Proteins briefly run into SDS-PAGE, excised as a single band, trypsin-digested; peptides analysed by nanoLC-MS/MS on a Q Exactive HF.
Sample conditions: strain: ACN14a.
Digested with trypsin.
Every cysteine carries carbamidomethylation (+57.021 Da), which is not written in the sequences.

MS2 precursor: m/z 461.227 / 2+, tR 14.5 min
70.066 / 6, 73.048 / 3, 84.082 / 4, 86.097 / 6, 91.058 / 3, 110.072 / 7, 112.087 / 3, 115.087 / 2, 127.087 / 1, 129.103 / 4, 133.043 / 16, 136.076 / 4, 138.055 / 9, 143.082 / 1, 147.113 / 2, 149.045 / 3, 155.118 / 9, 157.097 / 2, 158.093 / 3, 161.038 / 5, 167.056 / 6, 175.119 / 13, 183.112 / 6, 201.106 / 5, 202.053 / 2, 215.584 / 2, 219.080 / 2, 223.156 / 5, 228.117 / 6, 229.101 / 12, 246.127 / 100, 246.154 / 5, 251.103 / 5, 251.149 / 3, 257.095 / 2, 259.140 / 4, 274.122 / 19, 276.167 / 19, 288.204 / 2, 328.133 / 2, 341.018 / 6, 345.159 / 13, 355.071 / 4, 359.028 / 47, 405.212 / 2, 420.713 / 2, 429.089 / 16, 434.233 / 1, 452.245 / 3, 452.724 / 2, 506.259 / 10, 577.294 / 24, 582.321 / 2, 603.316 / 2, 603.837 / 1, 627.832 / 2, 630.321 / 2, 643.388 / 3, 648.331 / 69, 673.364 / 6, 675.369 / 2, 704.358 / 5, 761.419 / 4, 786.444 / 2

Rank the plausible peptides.
#1 CLAATETR	confident, 99%

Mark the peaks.
immonium L/I = 86.097 | immonium R-NH3 = 112.087 | internal-AA-CO = 115.087 | a1 = 133.043 | internal-AA = 143.082 | y1-NH3 = 158.093 | y1 = 175.119 | a2 = 246.127 | y2-NH3 = 259.140 | b2 = 274.122 | y2 = 276.167 | b3 = 345.159 | y3 = 405.212 | y4 = 506.259 | y5 = 577.294 | y6-H2O = 630.321 | y6 = 648.331 | y7 = 761.419

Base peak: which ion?
m/z 246.127 is assigned as a2, that is, the first 2 residues (CL), charge 1+, minus CO.